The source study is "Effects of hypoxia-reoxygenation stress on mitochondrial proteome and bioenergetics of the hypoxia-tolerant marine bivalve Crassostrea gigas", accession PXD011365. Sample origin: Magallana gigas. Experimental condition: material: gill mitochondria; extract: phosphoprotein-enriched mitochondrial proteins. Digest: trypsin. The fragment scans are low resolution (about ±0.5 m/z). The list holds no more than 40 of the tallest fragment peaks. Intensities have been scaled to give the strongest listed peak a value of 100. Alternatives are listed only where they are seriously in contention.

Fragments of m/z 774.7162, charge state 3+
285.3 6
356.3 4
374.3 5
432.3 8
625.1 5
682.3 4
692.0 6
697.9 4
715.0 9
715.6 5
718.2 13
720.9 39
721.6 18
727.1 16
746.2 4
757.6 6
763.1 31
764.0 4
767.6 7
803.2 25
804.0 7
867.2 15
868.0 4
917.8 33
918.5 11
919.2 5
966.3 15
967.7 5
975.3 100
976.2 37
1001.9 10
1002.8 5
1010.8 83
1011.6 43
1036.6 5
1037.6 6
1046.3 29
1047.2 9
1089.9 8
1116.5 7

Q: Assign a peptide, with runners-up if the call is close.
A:
1. SGSAADTQAVADIVSYHLNFQK [near certain, 99%]

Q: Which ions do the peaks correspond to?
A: 1036.6 [y8], 682.3 [y11++], 767.6 [y13++], 803.2 [y14++], 867.2 [y15++], 917.8 [y16++], 975.3 [y17++], 1010.8 [y18++], 1046.3 [y19++], 697.9 [y19+++], 1089.9 [y20++], 727.1 [y20+++], 374.3 [b5], 718.2 [b8], 966.3 [y17-H2O++], 285.3 [b4-H2O], 1001.9 [y18-H2O++ or y18-NH3++]